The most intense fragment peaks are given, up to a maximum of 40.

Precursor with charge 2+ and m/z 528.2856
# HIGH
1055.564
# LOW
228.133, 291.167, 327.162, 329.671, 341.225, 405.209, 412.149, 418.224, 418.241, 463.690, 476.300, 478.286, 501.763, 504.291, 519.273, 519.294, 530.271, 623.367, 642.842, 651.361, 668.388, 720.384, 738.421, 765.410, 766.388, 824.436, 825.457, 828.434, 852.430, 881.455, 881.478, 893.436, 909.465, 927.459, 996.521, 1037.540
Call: RAIYFNSGK
Confidence: 99%
Alternatives: none close
Mods: none; Chemical formula: C48H74N14O13; Calculated mass: 1054.5560 Da; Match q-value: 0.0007; Cleavage: one end was not made by the enzyme; Order not shown by the fragments: R1-A2
What each peak is: 291.167 is y(3)+ | 405.209 is y(4)+ | 828.434 is y(7)+ | 341.225 is b(3)+ | 504.291 is b(4)+ | 651.361 is b(5)+ | 765.410 is b(6)+ | 852.430 is b(7)+ | 909.465 is b(8)+ | 881.455 is y(8)-H2O+ | 476.300 is a(4)+ | 623.367 is a(5)+ | 824.436 is a(7)+ | 519.273 is precursor-H2O++ | 1055.564 is precursor+

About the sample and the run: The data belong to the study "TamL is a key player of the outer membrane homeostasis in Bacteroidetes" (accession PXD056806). Sample organism: Flavobacterium johnsoniae. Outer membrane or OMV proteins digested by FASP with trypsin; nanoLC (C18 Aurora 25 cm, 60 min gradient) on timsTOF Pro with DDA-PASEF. Protease used: trypsin. Spectra from timsTOF Pro.